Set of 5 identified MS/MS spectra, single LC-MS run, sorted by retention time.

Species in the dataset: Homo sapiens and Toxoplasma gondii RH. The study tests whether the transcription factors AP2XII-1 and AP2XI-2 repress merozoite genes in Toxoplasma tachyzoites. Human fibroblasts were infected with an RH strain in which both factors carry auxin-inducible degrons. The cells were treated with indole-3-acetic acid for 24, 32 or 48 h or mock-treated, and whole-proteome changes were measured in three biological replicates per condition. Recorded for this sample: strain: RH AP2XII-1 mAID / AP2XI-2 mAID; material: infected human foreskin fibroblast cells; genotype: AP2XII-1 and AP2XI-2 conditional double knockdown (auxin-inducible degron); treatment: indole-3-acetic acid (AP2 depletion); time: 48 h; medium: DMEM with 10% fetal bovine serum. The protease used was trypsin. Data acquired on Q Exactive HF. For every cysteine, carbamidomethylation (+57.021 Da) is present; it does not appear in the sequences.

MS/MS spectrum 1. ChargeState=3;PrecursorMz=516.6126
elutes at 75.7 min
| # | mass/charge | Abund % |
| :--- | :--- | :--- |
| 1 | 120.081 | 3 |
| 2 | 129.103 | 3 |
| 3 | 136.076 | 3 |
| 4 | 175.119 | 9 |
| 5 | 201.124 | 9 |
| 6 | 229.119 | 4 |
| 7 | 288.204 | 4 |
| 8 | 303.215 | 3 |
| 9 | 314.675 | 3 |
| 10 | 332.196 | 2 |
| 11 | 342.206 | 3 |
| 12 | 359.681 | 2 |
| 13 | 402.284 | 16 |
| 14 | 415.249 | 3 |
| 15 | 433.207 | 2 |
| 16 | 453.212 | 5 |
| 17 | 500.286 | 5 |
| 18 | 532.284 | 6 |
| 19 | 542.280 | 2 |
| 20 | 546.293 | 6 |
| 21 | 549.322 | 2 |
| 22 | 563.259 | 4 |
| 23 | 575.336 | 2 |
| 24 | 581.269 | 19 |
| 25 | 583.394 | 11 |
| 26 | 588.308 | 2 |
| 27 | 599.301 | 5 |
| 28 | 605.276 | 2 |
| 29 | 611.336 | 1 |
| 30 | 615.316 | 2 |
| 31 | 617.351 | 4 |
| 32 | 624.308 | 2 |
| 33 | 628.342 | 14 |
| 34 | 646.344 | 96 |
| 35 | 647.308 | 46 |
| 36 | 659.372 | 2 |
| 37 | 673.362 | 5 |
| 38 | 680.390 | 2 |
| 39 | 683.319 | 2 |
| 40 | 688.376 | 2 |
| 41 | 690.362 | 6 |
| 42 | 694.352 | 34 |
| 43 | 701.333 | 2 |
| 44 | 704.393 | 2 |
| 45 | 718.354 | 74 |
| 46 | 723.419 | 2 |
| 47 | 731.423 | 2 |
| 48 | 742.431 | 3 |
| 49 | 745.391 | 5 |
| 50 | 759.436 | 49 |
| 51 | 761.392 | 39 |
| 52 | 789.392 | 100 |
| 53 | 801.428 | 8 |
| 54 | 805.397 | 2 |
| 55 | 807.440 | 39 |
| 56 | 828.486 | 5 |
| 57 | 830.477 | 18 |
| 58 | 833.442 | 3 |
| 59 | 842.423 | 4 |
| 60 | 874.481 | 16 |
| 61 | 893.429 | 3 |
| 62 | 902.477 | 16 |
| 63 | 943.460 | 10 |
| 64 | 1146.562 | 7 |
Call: LRDFDAALEDVKR
Assignment confidence: almost certain, 99%
Theoretical neutral mass: 1546.8104 Da | Bonds covered: 8 of 12 | Species: Toxoplasma gondii
Annotation:
789.392	b(7)
646.344	y(5)
718.354	b(6)
759.436	y(6)
647.308	b(5)
761.392	a(7)
830.477	y(7)
874.481	a(8)
902.477	b(8)
402.284	y(3)
628.342	y(5)-H2O
175.119	y(1)
532.284	b(4)
690.362	a(6)
500.286	y(4)-NH3
303.215	y(2)
120.081	imm F
314.675	y(5)-H2O++
701.333	b(6)-NH3
359.681	b(6)++

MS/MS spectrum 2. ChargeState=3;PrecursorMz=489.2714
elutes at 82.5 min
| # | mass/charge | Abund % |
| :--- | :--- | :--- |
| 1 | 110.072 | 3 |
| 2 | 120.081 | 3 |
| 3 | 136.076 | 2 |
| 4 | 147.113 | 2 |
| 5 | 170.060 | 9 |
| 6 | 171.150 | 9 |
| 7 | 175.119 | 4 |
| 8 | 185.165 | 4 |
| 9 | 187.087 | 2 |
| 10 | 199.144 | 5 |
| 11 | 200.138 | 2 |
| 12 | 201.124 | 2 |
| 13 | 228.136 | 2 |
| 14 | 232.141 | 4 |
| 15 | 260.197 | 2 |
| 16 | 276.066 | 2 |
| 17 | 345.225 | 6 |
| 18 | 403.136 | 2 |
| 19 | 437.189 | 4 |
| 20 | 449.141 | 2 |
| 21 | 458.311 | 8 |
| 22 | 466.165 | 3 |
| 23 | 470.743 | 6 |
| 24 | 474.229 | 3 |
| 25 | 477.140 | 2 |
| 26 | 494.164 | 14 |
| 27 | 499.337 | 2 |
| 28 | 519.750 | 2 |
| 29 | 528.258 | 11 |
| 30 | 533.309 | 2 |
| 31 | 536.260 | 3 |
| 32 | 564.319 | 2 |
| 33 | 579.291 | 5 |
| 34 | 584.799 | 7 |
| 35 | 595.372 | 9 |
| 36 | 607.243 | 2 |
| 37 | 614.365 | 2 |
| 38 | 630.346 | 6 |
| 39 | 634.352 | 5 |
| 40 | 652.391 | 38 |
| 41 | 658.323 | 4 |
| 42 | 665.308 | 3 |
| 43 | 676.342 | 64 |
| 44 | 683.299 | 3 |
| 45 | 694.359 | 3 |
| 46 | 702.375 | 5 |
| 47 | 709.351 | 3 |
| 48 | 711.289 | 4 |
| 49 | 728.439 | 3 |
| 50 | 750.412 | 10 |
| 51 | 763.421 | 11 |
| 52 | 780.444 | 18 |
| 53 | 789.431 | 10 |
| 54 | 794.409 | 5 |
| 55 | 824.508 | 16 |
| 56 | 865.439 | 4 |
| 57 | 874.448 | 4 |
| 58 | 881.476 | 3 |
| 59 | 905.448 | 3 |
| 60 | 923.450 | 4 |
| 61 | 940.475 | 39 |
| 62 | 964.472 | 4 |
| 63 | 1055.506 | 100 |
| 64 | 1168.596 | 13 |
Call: VVVIDCQGHLLGR
Assignment confidence: almost certain, 99%
Theoretical neutral mass: 1464.7871 Da | Bonds covered: 11 of 12 | Species: Toxoplasma gondii
Annotation:
1055.506	y(9)
940.475	y(8)
652.391	y(6)
780.444	y(7)
1168.596	y(10)
528.258	y(9)++
763.421	y(7)-NH3
171.150	a(2)
595.372	y(5)
458.311	y(4)
584.799	y(10)++
345.225	y(3)
470.743	y(8)++
199.144	b(2)
923.450	y(8)-NH3
175.119	y(1)
232.141	y(2)
110.072	imm H
519.750	y(9)-NH3++
276.066	int. DC

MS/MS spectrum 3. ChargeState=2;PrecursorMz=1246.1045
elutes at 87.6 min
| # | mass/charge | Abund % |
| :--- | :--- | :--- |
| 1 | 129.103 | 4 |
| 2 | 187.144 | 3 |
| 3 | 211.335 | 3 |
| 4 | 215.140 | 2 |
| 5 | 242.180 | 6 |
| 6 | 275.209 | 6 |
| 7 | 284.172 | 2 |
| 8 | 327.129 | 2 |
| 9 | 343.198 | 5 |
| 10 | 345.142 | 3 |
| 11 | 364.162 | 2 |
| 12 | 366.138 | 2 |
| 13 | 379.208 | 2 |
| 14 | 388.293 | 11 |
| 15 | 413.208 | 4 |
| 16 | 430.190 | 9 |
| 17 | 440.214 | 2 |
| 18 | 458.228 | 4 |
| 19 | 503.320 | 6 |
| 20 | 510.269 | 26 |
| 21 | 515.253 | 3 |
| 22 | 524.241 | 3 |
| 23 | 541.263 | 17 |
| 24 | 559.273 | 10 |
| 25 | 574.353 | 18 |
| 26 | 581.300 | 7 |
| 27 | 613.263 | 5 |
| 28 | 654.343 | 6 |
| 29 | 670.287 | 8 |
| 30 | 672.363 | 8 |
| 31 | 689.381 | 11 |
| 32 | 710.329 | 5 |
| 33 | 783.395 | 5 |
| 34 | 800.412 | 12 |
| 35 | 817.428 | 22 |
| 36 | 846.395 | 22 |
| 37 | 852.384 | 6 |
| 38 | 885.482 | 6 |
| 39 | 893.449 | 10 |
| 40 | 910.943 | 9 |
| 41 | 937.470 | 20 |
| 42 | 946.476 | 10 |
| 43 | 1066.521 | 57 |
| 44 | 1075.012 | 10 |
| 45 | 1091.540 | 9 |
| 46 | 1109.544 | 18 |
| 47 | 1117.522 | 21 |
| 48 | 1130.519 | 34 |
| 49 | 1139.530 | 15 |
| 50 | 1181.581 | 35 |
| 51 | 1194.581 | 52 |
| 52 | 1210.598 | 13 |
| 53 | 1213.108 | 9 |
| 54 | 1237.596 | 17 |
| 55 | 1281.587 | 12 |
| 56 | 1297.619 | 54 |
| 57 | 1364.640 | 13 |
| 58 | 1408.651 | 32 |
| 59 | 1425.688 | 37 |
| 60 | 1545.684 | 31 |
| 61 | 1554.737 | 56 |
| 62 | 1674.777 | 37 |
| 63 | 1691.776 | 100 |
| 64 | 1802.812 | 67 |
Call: TIQSEIQHEQSTYEQDADLKK
Assignment confidence: almost certain, 99%
Theoretical neutral mass: 2490.1874 Da | Bonds covered: 17 of 20 | Species: Toxoplasma gondii
Annotation:
1691.776	y(14)
1802.812	b(15)
1066.521	b(9)
1554.737	y(13)
1297.619	y(11)
1194.581	b(10)
1425.688	y(12)
1674.777	b(14)
1130.519	y(19)-NH3++
1408.651	y(12)-NH3
846.395	y(14)++
817.428	y(7)
937.470	b(8)
574.353	y(5)
1109.544	y(9)
1237.596	prec-NH3++
541.263	b(5)-H2O
1364.640	b(12)-H2O
1210.598	y(10)
1281.587	b(11)
800.412	b(7)
689.381	y(6)
388.293	y(3)
1075.012	y(18)++
559.273	b(5)
946.476	y(8)
1091.540	y(9)-H2O
672.363	b(6)
503.320	y(4)
275.209	y(2)
654.343	b(6)-H2O
343.198	b(3)
783.395	b(7)-NH3
129.103	y(1)-H2O
458.228	int. IQSE
413.208	b(4)-NH3
187.144	a(2)
345.142	int. QSE
327.129	int. QSE-H2O
215.140	b(2)
379.208	int. IQH

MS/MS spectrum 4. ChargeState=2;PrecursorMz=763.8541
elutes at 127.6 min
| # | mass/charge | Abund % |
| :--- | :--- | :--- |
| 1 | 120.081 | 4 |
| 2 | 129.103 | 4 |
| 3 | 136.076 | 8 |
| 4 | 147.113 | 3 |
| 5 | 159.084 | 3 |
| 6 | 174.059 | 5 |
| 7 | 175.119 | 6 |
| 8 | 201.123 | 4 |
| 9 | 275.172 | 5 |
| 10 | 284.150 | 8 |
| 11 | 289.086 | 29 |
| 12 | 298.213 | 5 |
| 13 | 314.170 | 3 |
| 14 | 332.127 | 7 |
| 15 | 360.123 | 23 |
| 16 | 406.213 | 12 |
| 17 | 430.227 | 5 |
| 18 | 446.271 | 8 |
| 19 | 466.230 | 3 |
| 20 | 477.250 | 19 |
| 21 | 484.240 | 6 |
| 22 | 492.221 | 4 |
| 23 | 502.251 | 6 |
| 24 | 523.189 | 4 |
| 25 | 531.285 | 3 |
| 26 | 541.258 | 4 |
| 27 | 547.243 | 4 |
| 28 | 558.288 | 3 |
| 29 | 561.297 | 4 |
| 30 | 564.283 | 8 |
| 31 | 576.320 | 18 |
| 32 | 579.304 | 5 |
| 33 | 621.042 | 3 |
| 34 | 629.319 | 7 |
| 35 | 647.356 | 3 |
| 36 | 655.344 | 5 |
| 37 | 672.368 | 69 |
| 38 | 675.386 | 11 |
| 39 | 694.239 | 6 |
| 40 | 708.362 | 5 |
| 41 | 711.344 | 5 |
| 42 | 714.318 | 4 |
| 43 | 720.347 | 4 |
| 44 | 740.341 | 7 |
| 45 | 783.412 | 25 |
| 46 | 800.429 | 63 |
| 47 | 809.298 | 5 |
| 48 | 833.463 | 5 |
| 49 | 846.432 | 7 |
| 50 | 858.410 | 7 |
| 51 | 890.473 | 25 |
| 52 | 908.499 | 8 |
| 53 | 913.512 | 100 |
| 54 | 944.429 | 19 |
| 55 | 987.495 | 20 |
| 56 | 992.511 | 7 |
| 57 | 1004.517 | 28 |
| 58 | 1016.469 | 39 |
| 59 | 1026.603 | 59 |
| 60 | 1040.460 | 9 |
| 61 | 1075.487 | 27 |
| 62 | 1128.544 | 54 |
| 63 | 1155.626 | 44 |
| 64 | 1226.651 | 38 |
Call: [Acetyl]-MDAYNGSAVVAMAGK
Assignment confidence: almost certain, 99%
Theoretical neutral mass: 1525.6905 Da | Bonds covered: 12 of 14 | Species: Toxoplasma gondii
Annotation:
289.086	b(2)
1004.517	y(11)
890.473	y(10)
360.123	b(3)
987.495	y(11)-NH3
477.250	y(5)
576.320	y(6)
406.213	y(4)
675.386	y(7)
136.076	imm Y
332.127	a(3)
833.463	y(9)
275.172	y(3)
174.059	b(1)
129.103	y(1)-H2O
523.189	b(4)
147.113	y(1)
Likely also present: LSTAELIQPEALSR (2+, m/z 764.43): y(1) 175.119, b(2) 201.123, y(4) 446.271, b(5) 502.251, y(6) 672.368, y(7) 800.429, y(8) 913.512, y(9) 1026.603

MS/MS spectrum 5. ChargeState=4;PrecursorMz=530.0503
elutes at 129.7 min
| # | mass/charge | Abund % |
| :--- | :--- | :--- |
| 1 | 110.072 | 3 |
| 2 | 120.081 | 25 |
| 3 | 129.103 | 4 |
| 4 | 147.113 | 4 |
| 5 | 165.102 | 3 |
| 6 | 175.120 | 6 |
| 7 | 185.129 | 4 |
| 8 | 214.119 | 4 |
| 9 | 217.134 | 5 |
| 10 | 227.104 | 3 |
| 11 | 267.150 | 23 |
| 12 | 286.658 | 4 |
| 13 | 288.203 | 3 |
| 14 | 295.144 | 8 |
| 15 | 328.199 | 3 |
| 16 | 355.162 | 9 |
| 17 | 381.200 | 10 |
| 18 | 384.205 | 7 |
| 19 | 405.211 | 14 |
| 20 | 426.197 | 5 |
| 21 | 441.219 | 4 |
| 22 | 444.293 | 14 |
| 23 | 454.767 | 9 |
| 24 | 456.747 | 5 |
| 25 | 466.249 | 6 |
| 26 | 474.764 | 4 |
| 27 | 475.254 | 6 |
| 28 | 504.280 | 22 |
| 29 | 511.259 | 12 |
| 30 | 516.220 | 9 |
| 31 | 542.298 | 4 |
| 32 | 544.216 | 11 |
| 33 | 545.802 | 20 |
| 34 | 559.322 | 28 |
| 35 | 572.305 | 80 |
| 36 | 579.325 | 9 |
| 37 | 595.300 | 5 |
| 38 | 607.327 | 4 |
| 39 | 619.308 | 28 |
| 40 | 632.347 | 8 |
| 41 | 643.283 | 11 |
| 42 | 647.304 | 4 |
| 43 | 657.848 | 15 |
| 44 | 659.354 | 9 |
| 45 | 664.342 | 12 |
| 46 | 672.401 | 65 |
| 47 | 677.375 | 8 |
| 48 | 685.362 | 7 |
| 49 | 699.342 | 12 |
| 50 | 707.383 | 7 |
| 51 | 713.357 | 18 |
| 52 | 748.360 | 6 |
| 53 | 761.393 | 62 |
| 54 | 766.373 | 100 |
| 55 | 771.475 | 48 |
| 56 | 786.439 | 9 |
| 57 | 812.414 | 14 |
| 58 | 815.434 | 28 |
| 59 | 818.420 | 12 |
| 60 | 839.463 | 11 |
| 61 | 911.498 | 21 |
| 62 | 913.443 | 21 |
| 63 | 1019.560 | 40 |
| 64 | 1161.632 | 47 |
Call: AAALQTVHQLGAVALTPEQAK
Assignment confidence: highly likely, 90%
Theoretical neutral mass: 2116.1641 Da | Bonds covered: 7 of 20 | Species: Toxoplasma gondii
Annotation:
572.305	y(5)
1161.632	b(12)
545.802	b(11)++
839.463	y(8)-H2O
786.439	y(7)
475.254	y(4)
129.103	y(1)-H2O
147.113	y(1)
214.119	b(3)
286.658	y(5)++
328.199	y(3)-H2O
110.072	imm H
Likely also present: FFFDVGSNK (2+, m/z 530.76): b(2) 295.144, y(4) 405.211, y(5) 504.280, y(6) 619.308, y(7) 766.373, y(8) 913.443